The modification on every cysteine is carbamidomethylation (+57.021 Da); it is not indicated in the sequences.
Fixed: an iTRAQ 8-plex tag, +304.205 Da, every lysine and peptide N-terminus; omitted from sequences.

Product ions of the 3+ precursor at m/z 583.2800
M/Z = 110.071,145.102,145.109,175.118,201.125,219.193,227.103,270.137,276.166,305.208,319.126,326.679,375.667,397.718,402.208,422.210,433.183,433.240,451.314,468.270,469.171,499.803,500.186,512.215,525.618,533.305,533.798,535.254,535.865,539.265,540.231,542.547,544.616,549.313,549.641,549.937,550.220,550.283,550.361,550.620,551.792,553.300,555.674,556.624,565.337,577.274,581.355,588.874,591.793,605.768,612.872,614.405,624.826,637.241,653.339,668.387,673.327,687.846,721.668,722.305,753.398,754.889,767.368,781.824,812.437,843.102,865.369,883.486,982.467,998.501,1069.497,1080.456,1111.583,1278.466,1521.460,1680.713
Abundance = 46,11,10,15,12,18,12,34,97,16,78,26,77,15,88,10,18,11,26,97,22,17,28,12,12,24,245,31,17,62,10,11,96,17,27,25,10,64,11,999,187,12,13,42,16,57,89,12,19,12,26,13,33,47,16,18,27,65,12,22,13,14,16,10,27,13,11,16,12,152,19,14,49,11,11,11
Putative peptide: YISGSADLHGS(+79.97)TR, 98%
Mods: phosphorylation on S11
Calculated mass: 1746.8245 Da
Bonds covered: 12 of 12
Residues the ladder does not order: none
Peak identities:
- 110.071: H immonium
- 175.118: y1
- 201.125: internal IS
- 270.137: y5-H3PO4++
- 276.166: y2
- 305.208: tag ion
- 319.126: y5++
- 326.679: y6-H3PO4++
- 375.667: y6++
- 402.208: y4-H3PO4
- 433.183: y7++
- 468.270: b1
- 500.186: y4
- 512.215: y9++
- 535.254: y11-H3PO4++
- 539.265: y5-H3PO4
- 550.620: precursor-H3PO4+++
- 577.274: precursor-H2O+++
- 581.355: b2
- 591.793: y12-H3PO4++
- 624.826: b9++
- 637.241: y5
- 653.339: b10++
- 668.387: b3
- 687.846: b11-H3PO4++
- 767.368: y7-H3PO4
- 812.437: b5
- 865.369: y7
- 883.486: b6
- 982.467: y10-H3PO4
- 998.501: b7
- 1069.497: y11-H3PO4
- 1080.456: y10
- 1111.583: b8

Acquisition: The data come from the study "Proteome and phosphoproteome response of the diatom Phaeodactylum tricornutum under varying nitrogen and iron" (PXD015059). The biological source of the sample is Phaeodactylum tricornutum. The sample: material: cells; fraction: fraction 2. Spectra were acquired on LTQ Orbitrap Velos.